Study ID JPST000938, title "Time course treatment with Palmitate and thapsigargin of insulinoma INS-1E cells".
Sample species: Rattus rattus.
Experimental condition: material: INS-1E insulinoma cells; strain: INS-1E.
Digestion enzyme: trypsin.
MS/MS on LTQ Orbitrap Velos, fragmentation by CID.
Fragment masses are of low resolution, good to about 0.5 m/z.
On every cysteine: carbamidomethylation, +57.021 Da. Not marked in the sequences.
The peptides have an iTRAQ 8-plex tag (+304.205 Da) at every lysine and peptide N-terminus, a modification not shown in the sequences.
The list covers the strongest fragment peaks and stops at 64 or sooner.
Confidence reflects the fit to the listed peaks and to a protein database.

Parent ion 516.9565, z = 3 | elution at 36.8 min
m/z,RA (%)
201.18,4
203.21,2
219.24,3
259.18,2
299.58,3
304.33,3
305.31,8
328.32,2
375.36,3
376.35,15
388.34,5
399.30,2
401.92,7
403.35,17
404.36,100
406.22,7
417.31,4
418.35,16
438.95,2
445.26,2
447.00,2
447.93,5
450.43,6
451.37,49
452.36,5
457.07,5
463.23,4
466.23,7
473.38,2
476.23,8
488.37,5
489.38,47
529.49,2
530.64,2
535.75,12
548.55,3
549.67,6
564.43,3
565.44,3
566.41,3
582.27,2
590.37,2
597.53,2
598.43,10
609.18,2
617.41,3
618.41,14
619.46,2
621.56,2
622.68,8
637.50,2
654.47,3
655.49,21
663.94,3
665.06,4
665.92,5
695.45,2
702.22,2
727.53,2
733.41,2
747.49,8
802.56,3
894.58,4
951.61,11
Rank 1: AIEEM[+15.9949]GFK
Estimated probability: 99%
Modifications: oxidation on M5; Chemical formula: C55[13C]14H113N15[15N]2O20S; Mass error: -0.1 ppm; Share of listed intensity explained: 40%; Precursor neutral mass: 1547.848 Da
Peaks accounted for: 451.37 -> y1, 489.38 -> b2, 655.49 -> y3, 376.35 -> b1, 618.41 -> b3, 951.61 -> b6, 598.43 -> y2, 747.49 -> b4, 401.92 -> y4^2, 452.36 -> y1 iso1, 447.93 -> b5^2, 894.58 -> b5, 802.56 -> y4, 619.46 -> b3 iso1